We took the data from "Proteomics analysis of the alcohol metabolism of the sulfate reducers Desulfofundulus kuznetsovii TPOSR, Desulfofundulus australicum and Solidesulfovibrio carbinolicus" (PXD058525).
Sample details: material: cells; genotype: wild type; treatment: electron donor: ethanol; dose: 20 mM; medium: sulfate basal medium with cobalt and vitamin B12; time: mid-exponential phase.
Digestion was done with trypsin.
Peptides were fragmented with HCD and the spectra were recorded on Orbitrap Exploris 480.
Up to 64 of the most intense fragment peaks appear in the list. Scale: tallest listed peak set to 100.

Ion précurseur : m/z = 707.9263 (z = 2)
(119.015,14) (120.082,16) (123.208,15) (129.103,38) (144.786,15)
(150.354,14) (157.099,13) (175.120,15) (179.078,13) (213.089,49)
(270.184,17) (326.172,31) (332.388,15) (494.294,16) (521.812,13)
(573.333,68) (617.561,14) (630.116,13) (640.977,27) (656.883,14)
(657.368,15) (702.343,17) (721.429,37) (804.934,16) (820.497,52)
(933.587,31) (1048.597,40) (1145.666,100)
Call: GVIPDIVINALYK
Match confidence: 99%
Not ruled out: nothing close
Chemical formula: C67H111N15O18
Error: +10.5 ppm
Backbone bonds with an ion: 7 of 12
Precursor neutral mass: 1413.838 Da
Explained peaks: a(2) (129.103), b(2) (157.099), PD internal (213.089), b(3) (270.184), IPD internal (326.172), y(4) (494.294), y(10)²⁺ (573.333), y(6) (721.429), y(7) (820.497), y(8) (933.587), y(9) (1048.597), y(10) (1145.666)